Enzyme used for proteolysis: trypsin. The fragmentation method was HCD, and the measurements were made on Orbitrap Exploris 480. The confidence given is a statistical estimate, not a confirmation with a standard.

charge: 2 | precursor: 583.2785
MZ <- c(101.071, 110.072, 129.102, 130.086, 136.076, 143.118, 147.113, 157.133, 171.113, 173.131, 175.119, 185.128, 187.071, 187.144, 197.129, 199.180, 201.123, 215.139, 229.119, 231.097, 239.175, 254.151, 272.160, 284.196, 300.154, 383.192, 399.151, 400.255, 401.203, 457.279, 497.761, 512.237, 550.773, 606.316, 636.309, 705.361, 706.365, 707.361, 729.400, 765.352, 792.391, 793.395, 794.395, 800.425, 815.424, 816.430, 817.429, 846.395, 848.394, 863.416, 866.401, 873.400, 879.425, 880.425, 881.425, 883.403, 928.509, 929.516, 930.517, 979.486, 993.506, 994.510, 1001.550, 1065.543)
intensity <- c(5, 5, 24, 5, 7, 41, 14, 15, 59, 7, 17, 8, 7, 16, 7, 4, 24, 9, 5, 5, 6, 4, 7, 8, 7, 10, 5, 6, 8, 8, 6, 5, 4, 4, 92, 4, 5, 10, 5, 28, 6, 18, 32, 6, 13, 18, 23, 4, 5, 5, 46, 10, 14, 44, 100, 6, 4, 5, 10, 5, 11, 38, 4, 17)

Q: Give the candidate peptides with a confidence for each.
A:
1. ADITEPSNYR: almost certain

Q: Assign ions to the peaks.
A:
136.076	Y immonium
175.119	y(1)
187.071	b(2)
272.160	a(3)
300.154	b(3)
383.192	b(4)-H2O
401.203	b(4)
512.237	b(5)-H2O
636.309	y(5)
765.352	y(6)
848.394	y(7)-H2O
866.401	y(7)
979.486	y(8)
Apparently also in the isolation window: VAISSTM(+15.99)GPGVK [z=2] - y(1) 147.113, b(2) 171.113, b(3) 284.196, y(4) 400.255, y(5) 457.279, y(7) 705.361, y(8) 792.391, y(9) 879.425